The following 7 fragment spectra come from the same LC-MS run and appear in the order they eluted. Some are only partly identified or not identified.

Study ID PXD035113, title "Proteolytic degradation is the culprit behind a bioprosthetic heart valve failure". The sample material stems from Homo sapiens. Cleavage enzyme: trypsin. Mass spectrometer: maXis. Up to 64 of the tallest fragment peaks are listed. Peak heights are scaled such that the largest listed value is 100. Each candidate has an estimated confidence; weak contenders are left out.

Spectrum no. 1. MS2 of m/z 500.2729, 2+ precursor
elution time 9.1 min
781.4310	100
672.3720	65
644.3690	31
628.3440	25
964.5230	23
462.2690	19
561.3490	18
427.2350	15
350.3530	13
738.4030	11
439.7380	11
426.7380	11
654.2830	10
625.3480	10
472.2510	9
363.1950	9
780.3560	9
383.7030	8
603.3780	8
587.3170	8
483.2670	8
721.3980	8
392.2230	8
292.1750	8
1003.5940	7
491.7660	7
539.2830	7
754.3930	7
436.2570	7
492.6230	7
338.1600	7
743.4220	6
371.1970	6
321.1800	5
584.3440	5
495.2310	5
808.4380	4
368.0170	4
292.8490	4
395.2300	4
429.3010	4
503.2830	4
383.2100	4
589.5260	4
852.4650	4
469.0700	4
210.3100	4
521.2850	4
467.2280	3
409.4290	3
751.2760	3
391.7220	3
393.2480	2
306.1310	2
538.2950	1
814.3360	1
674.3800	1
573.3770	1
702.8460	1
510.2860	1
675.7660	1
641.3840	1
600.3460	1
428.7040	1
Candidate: FAHT[Dehydrated]VVTSR (strong)
Annotated peaks: 363.1950 [y3]; 462.2690 [y4]; 644.3690 [y6]; 781.4310 [y7]; 852.4650 [y8]; 426.7380 [y8++]; 738.4030 [b7]; 338.1600 [b3-H2O]; 491.7660 [precursor-NH3++]

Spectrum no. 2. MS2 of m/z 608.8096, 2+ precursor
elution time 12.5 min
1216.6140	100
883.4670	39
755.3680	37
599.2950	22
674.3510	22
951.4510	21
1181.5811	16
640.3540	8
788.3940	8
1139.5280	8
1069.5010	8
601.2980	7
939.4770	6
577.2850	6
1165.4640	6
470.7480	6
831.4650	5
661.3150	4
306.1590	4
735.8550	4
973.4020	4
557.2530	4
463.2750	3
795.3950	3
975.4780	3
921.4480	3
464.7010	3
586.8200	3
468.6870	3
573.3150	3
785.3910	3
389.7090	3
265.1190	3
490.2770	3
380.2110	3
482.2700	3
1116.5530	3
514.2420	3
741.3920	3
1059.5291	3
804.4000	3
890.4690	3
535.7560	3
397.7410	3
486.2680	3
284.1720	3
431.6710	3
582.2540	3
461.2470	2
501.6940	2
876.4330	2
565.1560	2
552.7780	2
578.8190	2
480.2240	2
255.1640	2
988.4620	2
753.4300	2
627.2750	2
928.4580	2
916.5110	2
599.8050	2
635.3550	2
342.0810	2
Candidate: FWKDNLQ[Deamidated]HK (strong) / FWKDN[Deamidated]LQHK (very weak)
Localization is not certain.
Annotated peaks (best match): 284.1720 [y2]; 640.3540 [y5]; 755.3680 [y6]; 883.4670 [y7]; 577.2850 [b4]; 804.4000 [b6]; 535.7560 [b8++]; 306.1590 [a2]; 599.8050 [precursor-H2O++]; 1216.6140 [precursor]

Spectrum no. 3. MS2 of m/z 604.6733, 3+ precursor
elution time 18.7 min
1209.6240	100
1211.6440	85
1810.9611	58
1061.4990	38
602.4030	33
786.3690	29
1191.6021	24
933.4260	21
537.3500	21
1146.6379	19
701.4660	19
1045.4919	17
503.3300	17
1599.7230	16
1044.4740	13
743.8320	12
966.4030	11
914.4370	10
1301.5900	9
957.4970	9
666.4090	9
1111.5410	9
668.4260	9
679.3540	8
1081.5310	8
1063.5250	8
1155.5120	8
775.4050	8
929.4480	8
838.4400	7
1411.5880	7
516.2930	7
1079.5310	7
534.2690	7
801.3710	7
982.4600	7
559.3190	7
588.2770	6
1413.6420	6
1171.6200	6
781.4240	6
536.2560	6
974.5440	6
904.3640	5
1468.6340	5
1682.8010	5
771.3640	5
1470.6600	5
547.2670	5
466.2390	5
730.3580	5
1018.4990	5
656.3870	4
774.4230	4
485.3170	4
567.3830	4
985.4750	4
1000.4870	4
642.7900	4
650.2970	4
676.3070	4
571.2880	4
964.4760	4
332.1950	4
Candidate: [Carbamidomethyl]-RIPIEDGSGEVVLSRK (very weak)
Annotated peaks: 503.3300 [y4]; 602.4030 [y5]; 701.4660 [y6]; 974.5440 [y9]; 516.2930 [y10++]; 537.3500 [b4]; 781.4240 [b6]; 838.4400 [b7]; 1111.5410 [b10]; 485.3170 [y4-H2O]; 964.4760 [b9-H2O]; 547.2670 [b10-H2O++]

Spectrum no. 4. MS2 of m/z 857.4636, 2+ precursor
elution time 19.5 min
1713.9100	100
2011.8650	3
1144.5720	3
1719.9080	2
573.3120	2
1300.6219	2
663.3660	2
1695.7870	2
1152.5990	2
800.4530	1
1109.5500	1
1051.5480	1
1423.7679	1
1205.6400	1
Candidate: [Carbamidomethyl]-LQDRGPDVLTATVSGK (very weak) / LQD[Carbamidomethyl]RGPDVLTATVSGK (very weak) / LQDRGPD[Carbamidomethyl]VLTATVSGK (very weak)
Localization is not certain.
Annotated peaks (best match): 663.3660 [y7]; 1051.5480 [b9]; 1152.5990 [b10]; 1423.7679 [b13]; 1205.6400 [b11-H2O]; 1713.9100 [precursor]

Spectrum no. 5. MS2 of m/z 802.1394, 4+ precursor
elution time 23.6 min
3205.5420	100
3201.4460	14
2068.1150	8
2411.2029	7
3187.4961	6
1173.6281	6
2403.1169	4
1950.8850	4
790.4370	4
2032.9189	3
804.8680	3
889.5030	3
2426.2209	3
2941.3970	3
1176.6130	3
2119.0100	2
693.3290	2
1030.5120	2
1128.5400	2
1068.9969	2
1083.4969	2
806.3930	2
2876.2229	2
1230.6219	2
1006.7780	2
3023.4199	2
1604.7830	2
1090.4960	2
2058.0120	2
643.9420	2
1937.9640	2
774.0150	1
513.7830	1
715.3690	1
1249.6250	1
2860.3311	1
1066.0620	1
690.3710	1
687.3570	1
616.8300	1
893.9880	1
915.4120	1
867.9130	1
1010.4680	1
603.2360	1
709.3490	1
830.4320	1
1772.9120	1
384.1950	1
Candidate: no confident match

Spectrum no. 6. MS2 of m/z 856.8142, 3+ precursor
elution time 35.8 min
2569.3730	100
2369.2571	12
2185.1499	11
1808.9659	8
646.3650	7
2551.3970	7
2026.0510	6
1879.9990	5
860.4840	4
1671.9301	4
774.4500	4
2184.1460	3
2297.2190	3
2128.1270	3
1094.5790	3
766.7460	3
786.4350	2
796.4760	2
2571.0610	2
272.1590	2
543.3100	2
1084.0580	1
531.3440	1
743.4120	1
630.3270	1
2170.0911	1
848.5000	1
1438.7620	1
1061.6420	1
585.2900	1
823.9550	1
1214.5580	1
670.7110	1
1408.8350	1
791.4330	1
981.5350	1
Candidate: SLALGTFAHTPALASLGLSNNRLSR picked at isotope +1 (weak) / SLALGTFAHTPALASLGLSNN[Deamidated]RLSR (very weak) / SLALGTFAHTPALASLGLSN[Deamidated]NRLSR (very weak)
The 1 Da shift has two readings: isotope or deamidation.
Annotated peaks (best match): 272.1590 [b3]; 543.3100 [b6]; 1438.7620 [b15]; 1808.9659 [b19]; 743.4120 [b8-H2O]

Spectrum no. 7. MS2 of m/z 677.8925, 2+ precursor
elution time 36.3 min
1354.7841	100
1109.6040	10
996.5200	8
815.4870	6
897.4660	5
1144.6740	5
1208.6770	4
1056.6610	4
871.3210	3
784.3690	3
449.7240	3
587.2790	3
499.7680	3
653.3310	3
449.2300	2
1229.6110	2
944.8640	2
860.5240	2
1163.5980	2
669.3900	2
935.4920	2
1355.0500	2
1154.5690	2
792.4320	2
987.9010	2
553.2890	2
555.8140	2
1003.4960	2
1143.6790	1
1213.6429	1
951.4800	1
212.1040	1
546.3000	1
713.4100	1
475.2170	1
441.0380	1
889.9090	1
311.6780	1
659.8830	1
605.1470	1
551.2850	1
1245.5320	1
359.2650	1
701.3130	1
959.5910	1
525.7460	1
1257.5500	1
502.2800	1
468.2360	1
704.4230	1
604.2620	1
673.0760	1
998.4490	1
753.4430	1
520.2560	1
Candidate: QT[Dehydrated]SPVSAMLVLVK (moderate) / QTS[Dehydrated]PVSAMLVLVK (very weak)
Localization is not certain.
Annotated peaks (best match): 359.2650 [y3]; 860.5240 [y8]; 959.5910 [y9]; 1056.6610 [y10]; 1143.6790 [y11]; 212.1040 [b2]; 653.3310 [b7]; 784.3690 [b8]; 897.4660 [b9]; 996.5200 [b10]; 1109.6040 [b11]; 1208.6770 [b12]; 669.3900 [precursor-NH3++]; 1354.7841 [precursor]